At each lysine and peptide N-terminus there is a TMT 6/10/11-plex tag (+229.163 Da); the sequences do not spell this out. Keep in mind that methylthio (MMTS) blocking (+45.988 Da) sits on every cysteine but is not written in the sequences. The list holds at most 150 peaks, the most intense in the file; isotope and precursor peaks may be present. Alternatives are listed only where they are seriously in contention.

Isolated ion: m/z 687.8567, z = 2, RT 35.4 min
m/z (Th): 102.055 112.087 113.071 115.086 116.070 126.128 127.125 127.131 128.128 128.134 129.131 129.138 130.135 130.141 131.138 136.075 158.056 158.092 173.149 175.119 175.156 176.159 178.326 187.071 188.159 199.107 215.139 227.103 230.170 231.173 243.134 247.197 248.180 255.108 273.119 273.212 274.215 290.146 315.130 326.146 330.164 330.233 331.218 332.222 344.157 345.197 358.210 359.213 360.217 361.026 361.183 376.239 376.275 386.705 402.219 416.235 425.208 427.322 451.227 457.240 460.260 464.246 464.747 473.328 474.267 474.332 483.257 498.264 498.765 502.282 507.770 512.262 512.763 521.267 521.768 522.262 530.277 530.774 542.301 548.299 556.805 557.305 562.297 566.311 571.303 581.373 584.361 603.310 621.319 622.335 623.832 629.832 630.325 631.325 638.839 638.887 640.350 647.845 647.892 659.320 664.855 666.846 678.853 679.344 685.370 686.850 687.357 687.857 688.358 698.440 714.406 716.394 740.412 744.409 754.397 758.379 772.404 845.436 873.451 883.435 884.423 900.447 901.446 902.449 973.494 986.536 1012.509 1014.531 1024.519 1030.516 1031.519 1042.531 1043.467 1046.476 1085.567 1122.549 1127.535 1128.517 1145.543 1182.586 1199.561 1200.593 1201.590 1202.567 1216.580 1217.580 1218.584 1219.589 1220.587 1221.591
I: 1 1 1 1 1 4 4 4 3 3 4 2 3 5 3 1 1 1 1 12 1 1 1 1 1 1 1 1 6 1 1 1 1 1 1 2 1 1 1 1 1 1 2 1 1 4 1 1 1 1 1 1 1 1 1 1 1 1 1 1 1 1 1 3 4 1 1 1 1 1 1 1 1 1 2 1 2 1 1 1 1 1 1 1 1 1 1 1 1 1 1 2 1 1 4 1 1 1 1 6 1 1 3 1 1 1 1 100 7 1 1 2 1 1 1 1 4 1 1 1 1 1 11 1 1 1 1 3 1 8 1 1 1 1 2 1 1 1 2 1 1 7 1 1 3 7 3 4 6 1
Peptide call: DGQELQ[Deamidated]IADR, 0.99
Mods: deamidation on Q6
Molecular formula: C54[13C]4H96N15[15N]O22
Calculated monoisotopic mass: 1373.6990 Da
Matched intensity: 76%
Bonds covered: 9 of 9
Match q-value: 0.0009
Species: Mus musculus
Stretches of unproven order: none
Fragment annotation: imm(E) at 102.055; imm(R-17) at 112.087; tag reporter at 126.128; tag reporter at 127.125; tag reporter at 127.131; tag reporter at 128.128; tag reporter at 128.134; tag reporter at 129.131; tag reporter at 129.138; tag reporter at 130.135; tag reporter at 130.141; tag reporter at 131.138; y1-17 at 158.092; y1 at 175.119; int(AD) at 187.071; int(EL-28) at 215.139; tag ion at 230.170; tag ion isotope at 231.173; int(EL) at 243.134; y2-17 at 273.119; y2 at 290.146; int(GQE) at 315.130; y3-17 at 344.157; b1 at 345.197; y3 at 361.183; b2 at 402.219; y4-17 at 457.240; y4 at 474.267; a3 at 502.282; b3-18 at 512.262; b3 at 530.277; y5 at 603.310; a4 at 631.325; b4 at 659.320; precursor-18(2+) at 678.853; precursor-17(2+) at 679.344; precursor(2+) at 687.857; precursor(2+) isotope at 688.358; y6 at 716.394; a5 at 744.409; b5-18 at 754.397; b5 at 772.404; y7 at 845.436; a6 at 873.451; b6-18 at 883.435; b6-17 at 884.423; b6 at 901.446; b6 isotope at 902.449; y8 at 973.494; a7 at 986.536; y9-18 at 1012.509; b7 at 1014.531; y9 at 1030.516; y9 isotope at 1031.519; b8 at 1085.567; b9-18 at 1182.586; b9 at 1200.593; b9 isotope at 1201.590

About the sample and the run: The analysed material came from Mus musculus. The sample: strain: C57BL/6J; material: quadriceps muscle; extract: TiO2 phosphopeptide enrichment (acetyl-lysine flow-through); sex: female; mixed groups: young, aged, aged + Corylin, pooled reference. Protein cleavage by trypsin. The peptides were measured on Orbitrap Fusion Lumos.